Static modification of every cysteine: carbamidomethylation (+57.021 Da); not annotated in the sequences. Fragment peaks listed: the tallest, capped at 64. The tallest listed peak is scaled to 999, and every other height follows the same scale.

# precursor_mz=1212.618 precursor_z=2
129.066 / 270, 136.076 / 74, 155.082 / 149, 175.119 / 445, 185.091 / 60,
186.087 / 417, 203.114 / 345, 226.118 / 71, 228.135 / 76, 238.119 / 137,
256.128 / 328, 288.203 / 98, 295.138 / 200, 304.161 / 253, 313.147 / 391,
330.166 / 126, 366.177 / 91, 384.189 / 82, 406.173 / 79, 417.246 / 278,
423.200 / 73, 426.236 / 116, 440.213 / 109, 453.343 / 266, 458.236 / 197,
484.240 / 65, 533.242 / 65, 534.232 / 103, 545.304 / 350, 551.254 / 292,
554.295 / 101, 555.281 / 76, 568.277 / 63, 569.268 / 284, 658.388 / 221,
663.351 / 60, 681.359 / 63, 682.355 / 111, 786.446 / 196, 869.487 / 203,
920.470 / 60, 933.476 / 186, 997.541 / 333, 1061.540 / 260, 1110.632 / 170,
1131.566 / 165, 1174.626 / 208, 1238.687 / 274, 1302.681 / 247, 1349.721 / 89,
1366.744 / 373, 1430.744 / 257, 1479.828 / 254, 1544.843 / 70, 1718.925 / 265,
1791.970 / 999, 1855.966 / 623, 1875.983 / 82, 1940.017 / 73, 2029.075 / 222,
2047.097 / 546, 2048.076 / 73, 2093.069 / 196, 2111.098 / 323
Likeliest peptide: GAGQPGTPSQLQQLQM[Oxidation]QLQLER
P(correct): 99%
Molecular formula: C101H170N32O35S
Calculated monoisotopic mass: 2423.2227 Da
Precursor neutral mass: 2423.221 Da
Order not fixed by the main ion series: G1-A2, P5-T7, P8-L11
Matched peaks: 129.066 [b2] | 155.082 [internal PG] | 175.119 [y1] | 185.091 [internal PS] | 186.087 [b3] | 226.118 [internal QP] | 238.119 [internal PGT-H2O] | 256.128 [internal PGT] | 304.161 [y2] | 384.189 [internal QPGT] | 417.246 [y3] | 426.236 [internal PSQL] | 440.213 [internal PGTPS] | 545.304 [y4] | 551.254 [b7-H2O] | 554.295 [internal PSQLQ] | 569.268 [b7] | 658.388 [y5] | 682.355 [internal PSQLQQ] | 786.446 [y6] | 869.487 [y7-CH4SO] | 933.476 [y7] | 997.541 [y8-CH4SO] | 1061.540 [y8] | 1110.632 [y9-CH4SO] | 1174.626 [y9] | 1238.687 [y10-CH4SO] | 1302.681 [y10] | 1366.744 [y11-CH4SO] | 1430.744 [y11] | 1479.828 [y12-CH4SO] | 1791.970 [y15-CH4SO] | 1855.966 [y15] | 2047.097 [y18-CH4SO] | 2093.069 [y18-H2O] | 2111.098 [y18]

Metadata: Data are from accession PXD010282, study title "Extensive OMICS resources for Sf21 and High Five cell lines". The study covers Spodoptera frugiperda and Trichoplusia ni. Digestion protease: trypsin. The peak lists were processed by MaxQuant, which moves fragments of known charge to their 1+ m/z.